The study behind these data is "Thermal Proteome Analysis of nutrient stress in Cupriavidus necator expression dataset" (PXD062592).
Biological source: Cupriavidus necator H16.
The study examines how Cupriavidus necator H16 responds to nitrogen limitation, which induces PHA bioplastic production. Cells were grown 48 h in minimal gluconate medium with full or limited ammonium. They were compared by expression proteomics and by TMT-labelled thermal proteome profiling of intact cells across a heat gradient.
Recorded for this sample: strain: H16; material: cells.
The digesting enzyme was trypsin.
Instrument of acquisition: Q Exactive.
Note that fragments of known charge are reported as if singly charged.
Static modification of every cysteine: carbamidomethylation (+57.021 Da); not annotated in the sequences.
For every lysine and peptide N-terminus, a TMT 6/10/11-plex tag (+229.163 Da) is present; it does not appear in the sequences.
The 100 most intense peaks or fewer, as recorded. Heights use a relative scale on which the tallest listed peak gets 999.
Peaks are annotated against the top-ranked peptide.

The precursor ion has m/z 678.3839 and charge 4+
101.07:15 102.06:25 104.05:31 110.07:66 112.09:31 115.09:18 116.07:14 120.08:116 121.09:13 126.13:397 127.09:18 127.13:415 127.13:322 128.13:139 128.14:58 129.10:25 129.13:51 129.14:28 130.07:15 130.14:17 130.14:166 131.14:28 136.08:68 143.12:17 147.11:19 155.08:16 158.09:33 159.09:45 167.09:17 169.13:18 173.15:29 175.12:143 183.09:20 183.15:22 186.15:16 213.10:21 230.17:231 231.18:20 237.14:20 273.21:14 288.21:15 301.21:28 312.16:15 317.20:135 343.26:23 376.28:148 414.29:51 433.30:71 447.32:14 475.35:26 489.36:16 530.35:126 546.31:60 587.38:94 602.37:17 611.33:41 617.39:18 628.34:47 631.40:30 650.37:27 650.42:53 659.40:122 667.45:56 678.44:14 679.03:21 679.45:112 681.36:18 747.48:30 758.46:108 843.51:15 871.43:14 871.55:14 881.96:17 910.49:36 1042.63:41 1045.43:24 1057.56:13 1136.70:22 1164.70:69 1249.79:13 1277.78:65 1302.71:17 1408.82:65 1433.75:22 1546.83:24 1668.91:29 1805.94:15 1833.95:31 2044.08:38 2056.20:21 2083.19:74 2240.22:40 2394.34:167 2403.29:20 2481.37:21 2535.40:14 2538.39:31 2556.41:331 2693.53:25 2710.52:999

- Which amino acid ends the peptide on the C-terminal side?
  R = arginine.

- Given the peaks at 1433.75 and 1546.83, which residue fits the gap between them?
  Gap: 113.08 | Match: leucine or isoleucine (L/I) | Residue mass: 113.08

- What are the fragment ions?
    175.12 y1+ +R
  317.20 y3+ +AA
  628.34 y6+ +PVD
  1042.63 y8+ +GK
  1302.71 y10+ +ME
  1433.75 y11+ +M
  1546.83 y12+ +L
  881.96 y14++ +SE
  1833.95 y15+ +A
  2044.08 y17+ +PL
  301.21 b1+ +A
  414.29 b2+ +L
  667.45 b4+ +PR
  1164.70 b9+
  1277.78 b10+ +L
  1408.82 b11+ +M
  1668.91 b13+ +ME
  2083.19 b15+ +GK
  2394.34 b18+ +PVD
  158.09 y1-NH3+
  650.42 b4-NH3+
  747.48 b5-NH3+
  273.21 a1+
  1136.70 a9+
  1249.79 a10+
  2710.52 parent+
  312.16 internal-PVD
  102.06 imm. E
  104.05 imm. M
  112.09 imm. R-NH3
  230.17 intact tag
  126.13 reporter ion
  127.13 reporter ion
  127.13 reporter ion
  128.13 reporter ion
  128.14 reporter ion
  129.13 reporter ion
  129.14 reporter ion
  130.14 reporter ion
  130.14 reporter ion
  131.14 reporter ion
  231.18 intact tag M+1

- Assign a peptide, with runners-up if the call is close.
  {"ALPRPLASELMMEGKPVDAAR": "99%"}

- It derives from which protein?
  Enoyl-CoA hydratase (H16_A1101, Q0KCM9), residues 153 to 173.